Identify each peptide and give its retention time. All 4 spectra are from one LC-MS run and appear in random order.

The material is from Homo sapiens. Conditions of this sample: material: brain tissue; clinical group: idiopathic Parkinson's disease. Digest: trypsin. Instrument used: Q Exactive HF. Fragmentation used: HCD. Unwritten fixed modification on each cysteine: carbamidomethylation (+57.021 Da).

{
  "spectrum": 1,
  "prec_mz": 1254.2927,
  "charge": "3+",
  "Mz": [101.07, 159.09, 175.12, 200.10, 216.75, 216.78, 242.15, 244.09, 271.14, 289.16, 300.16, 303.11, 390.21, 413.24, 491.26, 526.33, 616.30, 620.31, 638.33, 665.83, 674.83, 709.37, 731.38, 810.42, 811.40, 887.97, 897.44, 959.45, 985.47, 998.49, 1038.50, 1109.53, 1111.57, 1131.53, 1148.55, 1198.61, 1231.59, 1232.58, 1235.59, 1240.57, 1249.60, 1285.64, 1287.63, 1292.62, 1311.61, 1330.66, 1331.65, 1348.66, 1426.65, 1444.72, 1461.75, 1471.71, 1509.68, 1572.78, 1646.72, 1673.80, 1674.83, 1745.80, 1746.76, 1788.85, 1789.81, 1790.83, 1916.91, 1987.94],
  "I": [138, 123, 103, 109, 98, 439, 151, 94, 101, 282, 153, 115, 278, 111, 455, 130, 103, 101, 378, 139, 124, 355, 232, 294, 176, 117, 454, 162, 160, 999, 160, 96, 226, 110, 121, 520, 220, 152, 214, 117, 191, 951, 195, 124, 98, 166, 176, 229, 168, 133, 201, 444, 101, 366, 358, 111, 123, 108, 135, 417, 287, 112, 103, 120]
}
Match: LEGLLENTDYTVLLQAAQDTTWSSITSTAFTTGGR
Reliability: 99%
Ion assignments: {"101.07": "Q immonium", "159.09": "W immonium", "175.12": "y1", "200.10": "int(QA)", "242.15": "int(LQ)", "244.09": "int(EN)", "271.14": "int(QAA)", "289.16": "y3", "300.16": "b3", "390.21": "y4", "413.24": "b4", "491.26": "y5", "526.33": "b5", "620.31": "y6-H2O", "638.33": "y6", "709.37": "y7", "810.42": "y8", "897.44": "y9", "985.47": "b9", "998.49": "y10", "1111.57": "y11", "1131.53": "b10-NH3", "1148.55": "b10", "1198.61": "y12", "1231.59": "b11-H2O", "1232.58": "b11-NH3", "1249.60": "b11", "1285.64": "y13", "1330.66": "b12-H2O", "1331.65": "b12-NH3", "1348.66": "b12", "1444.72": "b13-NH3", "1461.75": "b13", "1471.71": "y14", "1572.78": "y15", "1673.80": "y16", "1674.83": "y31^2+", "1788.85": "y17", "1916.91": "y18", "1987.94": "y19"}
tR = 172.9 min

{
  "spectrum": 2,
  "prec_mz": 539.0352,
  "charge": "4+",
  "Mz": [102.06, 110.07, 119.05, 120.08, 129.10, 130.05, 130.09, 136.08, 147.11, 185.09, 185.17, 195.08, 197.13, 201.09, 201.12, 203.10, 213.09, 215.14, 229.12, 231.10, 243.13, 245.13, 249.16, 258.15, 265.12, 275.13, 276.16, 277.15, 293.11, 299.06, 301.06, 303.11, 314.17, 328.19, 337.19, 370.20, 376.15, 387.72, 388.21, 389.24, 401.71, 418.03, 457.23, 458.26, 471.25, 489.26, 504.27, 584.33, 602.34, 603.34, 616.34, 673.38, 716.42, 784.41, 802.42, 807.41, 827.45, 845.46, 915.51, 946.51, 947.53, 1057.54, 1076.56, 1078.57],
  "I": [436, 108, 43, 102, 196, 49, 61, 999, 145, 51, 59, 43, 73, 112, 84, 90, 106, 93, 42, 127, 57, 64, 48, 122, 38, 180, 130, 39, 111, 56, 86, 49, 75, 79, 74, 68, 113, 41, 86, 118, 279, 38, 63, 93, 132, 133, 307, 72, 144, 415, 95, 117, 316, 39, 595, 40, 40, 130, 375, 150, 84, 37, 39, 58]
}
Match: HHITIAEIYETELVDIEK
Reliability: 99%
Ion assignments: {"102.06": "E immonium", "110.07": "H immonium", "129.10": "y1-H2O", "130.09": "y1-NH3", "136.08": "Y immonium", "147.11": "y1", "197.13": "int(IT-H2O)", "201.09": "int(AE)", "201.12": "int(DI-CO)", "203.10": "int(ET-CO)", "213.09": "int(ET-H2O)", "215.14": "int(IT)", "229.12": "int(DI)", "231.10": "int(ET)", "243.13": "int(EI)", "245.13": "b4^2+", "249.16": "int(IY-CO)", "258.15": "y2-H2O", "265.12": "int(YE-CO)", "275.13": "b2", "276.16": "y2", "277.15": "int(IY)", "293.11": "int(YE)", "314.17": "int(IAE)", "328.19": "b6-H2O^2+", "337.19": "b6^2+", "370.20": "b3-H2O", "388.21": "b3", "389.24": "y3", "401.71": "b7^2+", "457.23": "int(ELVD)", "458.26": "b8^2+", "471.25": "b4-H2O", "489.26": "b4", "504.27": "y4", "584.33": "b5-H2O", "602.34": "b5", "603.34": "y5", "673.38": "b6", "716.42": "y6", "784.41": "b7-H2O", "802.42": "b7", "827.45": "y7-H2O", "845.46": "y7", "915.51": "b8", "946.51": "y8", "1057.54": "y9-H2O", "1078.57": "b9"}
tR = 151.0 min

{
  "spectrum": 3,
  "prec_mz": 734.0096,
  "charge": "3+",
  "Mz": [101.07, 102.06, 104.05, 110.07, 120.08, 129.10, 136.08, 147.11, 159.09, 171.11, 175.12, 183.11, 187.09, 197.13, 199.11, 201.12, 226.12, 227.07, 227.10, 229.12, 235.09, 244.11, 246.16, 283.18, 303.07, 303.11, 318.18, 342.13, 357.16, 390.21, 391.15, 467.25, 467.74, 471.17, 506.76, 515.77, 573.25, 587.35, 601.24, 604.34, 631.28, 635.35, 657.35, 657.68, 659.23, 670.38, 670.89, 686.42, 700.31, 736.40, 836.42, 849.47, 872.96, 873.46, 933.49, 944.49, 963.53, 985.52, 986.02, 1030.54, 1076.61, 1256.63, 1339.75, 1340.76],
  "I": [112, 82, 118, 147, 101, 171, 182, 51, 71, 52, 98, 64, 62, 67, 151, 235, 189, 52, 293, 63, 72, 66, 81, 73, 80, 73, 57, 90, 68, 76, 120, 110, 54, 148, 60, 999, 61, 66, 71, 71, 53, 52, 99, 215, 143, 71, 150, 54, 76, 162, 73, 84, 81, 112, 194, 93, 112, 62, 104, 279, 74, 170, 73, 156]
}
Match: [Acetyl]-SDPEMGWVPEPPTMTLGASR
Reliability: 99%
Ion assignments: {"102.06": "a1", "104.05": "M immonium", "159.09": "W immonium", "175.12": "y1", "227.07": "b2-H2O", "342.13": "b3", "390.21": "y4", "467.25": "y9^2+", "471.17": "b4", "506.76": "y10-H2O^2+", "515.77": "y10^2+", "601.24": "int(PEMGW)", "604.34": "y6", "659.23": "b6", "700.31": "int(PEMGWV)", "836.42": "y8", "933.49": "y9", "1030.54": "y10", "1256.63": "y12"}
tR = 163.5 min

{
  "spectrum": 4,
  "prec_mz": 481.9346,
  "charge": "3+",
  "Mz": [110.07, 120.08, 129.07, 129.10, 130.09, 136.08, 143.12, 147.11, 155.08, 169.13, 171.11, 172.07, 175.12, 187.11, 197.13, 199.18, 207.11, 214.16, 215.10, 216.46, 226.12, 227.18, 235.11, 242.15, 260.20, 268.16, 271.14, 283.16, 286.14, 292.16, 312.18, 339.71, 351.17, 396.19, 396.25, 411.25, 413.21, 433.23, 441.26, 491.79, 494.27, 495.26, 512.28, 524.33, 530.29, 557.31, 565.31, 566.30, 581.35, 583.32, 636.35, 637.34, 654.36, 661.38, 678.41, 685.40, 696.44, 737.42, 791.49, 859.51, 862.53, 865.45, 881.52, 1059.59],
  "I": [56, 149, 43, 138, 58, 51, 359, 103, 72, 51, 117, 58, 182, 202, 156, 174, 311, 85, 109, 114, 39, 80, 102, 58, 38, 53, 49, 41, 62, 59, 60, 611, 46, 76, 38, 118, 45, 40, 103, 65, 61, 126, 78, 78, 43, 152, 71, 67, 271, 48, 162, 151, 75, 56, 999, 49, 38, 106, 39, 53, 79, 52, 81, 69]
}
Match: AVDVAEYHLSVIK
Reliability: 99%
Ion assignments: {"110.07": "H immonium", "129.10": "y1-H2O", "130.09": "y1-NH3", "136.08": "Y immonium", "143.12": "a2", "147.11": "y1", "171.11": "b2", "260.20": "y2", "286.14": "b3", "530.29": "y9^2+", "637.34": "y11^2+", "696.44": "y6", "859.51": "y7", "1059.59": "y9"}
tR = 105.4 min